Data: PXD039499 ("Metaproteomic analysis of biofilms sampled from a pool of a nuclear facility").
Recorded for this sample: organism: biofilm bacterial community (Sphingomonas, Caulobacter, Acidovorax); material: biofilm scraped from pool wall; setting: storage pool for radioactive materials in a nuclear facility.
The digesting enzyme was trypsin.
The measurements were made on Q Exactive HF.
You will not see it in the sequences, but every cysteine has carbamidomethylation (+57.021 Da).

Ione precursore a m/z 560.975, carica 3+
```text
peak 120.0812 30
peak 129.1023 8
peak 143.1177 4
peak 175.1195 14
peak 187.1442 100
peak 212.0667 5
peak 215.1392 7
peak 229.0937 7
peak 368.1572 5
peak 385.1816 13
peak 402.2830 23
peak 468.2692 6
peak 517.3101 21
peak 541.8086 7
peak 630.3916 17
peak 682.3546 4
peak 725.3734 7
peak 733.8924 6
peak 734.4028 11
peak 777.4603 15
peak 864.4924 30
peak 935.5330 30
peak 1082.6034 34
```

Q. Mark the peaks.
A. 175.12 (y1 +R), 402.28 (y3 +KV), 517.31 (y4 +D), 630.39 (y5 +I), 777.46 (y6 +F), 864.49 (y7 +S), 935.53 (y8 +A), 468.27 (y8²⁺), 1082.60 (y9 +F), 541.81 (y9²⁺), 733.89 (y12²⁺ +NNR), 215.14 (b2 +TL), 187.14 (a2), 229.09 (int. NN), 120.08 (imm F)

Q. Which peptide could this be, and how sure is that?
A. TLNNRFASFIDKVR
Est. probability: 99%
Could also be: nothing close

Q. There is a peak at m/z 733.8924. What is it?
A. For m/z 733.8924, the assignment is y12²⁺: the last 12 residues (NNRFASFIDKVR), charge 2+.